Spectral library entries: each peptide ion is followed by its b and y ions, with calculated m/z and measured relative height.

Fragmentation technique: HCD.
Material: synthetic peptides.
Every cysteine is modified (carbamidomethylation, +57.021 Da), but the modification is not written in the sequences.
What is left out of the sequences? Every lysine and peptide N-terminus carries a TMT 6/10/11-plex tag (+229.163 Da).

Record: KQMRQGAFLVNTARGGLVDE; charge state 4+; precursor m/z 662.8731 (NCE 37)
(148.060,788) <y1+>
(263.087,788) <y2+>
(294.218,78) <b1++>
(334.881,22) <b4+++>
(358.247,22) <b2++>
(362.156,22) <y3+>
(396.574,44) <b6+++>
(420.253,111) <b7+++>
(423.767,33) <b3++>
(469.276,511) <b8+++>
(501.818,89) <b4++>
(506.971,389) <b9+++>
(539.994,133) <b10+++>
(565.847,133) <b5++>
(578.008,122) <b11+++>
(587.428,78) <b1+>
(594.358,89) <b6++>
(611.690,44) <b12+++>
(629.876,400) <b7++>
(635.370,22) <b13+++>
(687.403,178) <b14+++>
(703.411,999) <b8++>
(725.418,300) <b16+++>
(745.384,22) <y7+>
(759.953,477) <b9++>
(763.112,411) <b17+++>
(796.135,89) <b18+++>
(809.487,100) <b10++>
(816.421,89) <y8+>
(834.477,211) <b19+++>
(866.508,78) <b11++>
(917.032,67) <b12++>
(917.469,111) <y9+>
(1031.512,211) <y10+>
(1087.623,33) <b16++>
(1130.580,67) <y11+>

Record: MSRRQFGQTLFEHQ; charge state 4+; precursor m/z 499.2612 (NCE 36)
(147.076,589) <y1+>
(284.135,280) <y2+>
(361.211,20) <b1+>
(364.869,30) <b7+++>
(380.726,30) <b4++>
(407.556,70) <b8+++>
(413.178,50) <y3+>
(441.238,350) <b9+++>
(478.933,460) <b10+++>
(518.290,30) <b6++>
(527.956,340) <b11+++>
(546.800,110) <b7++>
(560.246,140) <y4+>
(570.970,999) <b12+++>
(610.830,90) <b8++>
(616.656,140) <b13+++>
(661.353,220) <b9++>
(673.330,30) <y5+>
(717.896,380) <b10++>
(774.378,40) <y6+>
(791.430,250) <b11++>
(855.951,420) <b12++>

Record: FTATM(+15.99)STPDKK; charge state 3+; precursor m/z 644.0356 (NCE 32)
(367.270,999) <y2++>
(376.276,143) <y1+>
(377.239,178) <b1+>
(473.310,482) <y4++>
(478.286,71) <b2+>
(523.834,178) <y5++>
(549.323,107) <b3+>
(567.350,143) <y6++>
(640.868,54) <y7++>
(650.371,161) <b4+>
(691.392,54) <y8++>
(726.910,71) <y9++>
(733.534,71) <y2+>
(777.434,161) <y10++>
(777.916,107) <b10++>
(797.406,54) <b5+>
(884.439,54) <b6+>
(945.613,250) <y4+>
(985.486,71) <b7+>
(1197.566,125) <b9+>

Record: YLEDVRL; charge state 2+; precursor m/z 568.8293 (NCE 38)
(132.102,10) <y1+>
(288.203,30) <y2+>
(387.271,999) <y3+>
(393.234,130) <b1+>
(502.298,30) <y4+>
(503.282,40) <b6++>
(506.318,70) <b2+>
(631.341,20) <y5+>
(635.360,100) <b3+>
(744.425,30) <y6+>
(750.387,969) <b4+>
(849.456,40) <b5+>

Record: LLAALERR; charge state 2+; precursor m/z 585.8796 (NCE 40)
(175.119,999) <y1+>
(331.220,80) <y2+>
(343.254,300) <b1+>
(456.338,190) <b2+>
(498.824,70) <b7++>
(527.375,240) <b3+>
(598.413,350) <b4+>
(644.384,20) <y5+>
(711.497,190) <b5+>
(715.421,30) <y6+>
(828.505,40) <y7+>
(840.539,200) <b6+>

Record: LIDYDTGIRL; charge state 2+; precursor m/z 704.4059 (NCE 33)
(288.203,20) <y2+>
(343.254,290) <b1+>
(456.338,130) <b2+>
(458.309,30) <y4+>
(559.356,999) <y5+>
(571.365,509) <b3+>
(638.859,180) <b9++>
(674.383,40) <y6+>
(734.429,40) <b4+>
(837.446,290) <y7+>
(849.456,659) <b5+>
(950.503,30) <b6+>
(952.473,80) <y8+>
(1007.525,100) <b7+>
(1065.557,110) <y9+>
(1120.609,40) <b8+>

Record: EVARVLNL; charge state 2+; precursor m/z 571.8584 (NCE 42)
(132.102,83) <y1+>
(246.145,250) <y2+>
(343.213,833) <b4++>
(359.213,516) <b1+>
(392.748,133) <b5++>
(449.290,250) <b6++>
(458.281,999) <b2+>
(506.311,283) <b7++>
(529.318,433) <b3+>
(614.398,33) <y5+>
(685.436,133) <y6+>
(784.504,333) <y7+>
(897.572,17) <b6+>

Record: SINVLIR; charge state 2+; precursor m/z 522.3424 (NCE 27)
(175.119,999) <y1+>
(288.203,40) <y2+>
(317.202,100) <b1+>
(401.287,10) <y3+>
(430.286,30) <b2+>
(500.355,20) <y4+>
(544.329,80) <b3+>
(614.398,20) <y5+>
(643.398,150) <b4+>
(727.482,30) <y6+>
(756.482,190) <b5+>
(869.566,130) <b6+>

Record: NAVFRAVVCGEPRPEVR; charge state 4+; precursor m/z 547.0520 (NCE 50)
(175.119,999) <y1+>
(250.645,40) <y4++>
(274.187,969) <y2+>
(328.696,30) <y5++>
(344.213,470) <b1+>
(377.222,430) <y6++>
(403.230,80) <y3+>
(409.248,270) <b5++>
(415.250,869) <b2+>
(444.766,150) <b6++>
(470.254,10) <y8++>
(494.301,210) <b7++>
(500.283,769) <y4+>
(514.319,619) <b3+>
(543.835,80) <b8++>
(550.269,50) <y9++>
(599.803,30) <y10++>
(623.850,70) <b9++>
(652.361,40) <b10++>
(661.387,160) <b4+>
(684.856,30) <y12++>
(716.882,40) <b11++>
(753.437,30) <y6+>
(817.488,20) <b5+>
(888.525,20) <b6+>
(987.594,20) <b7+>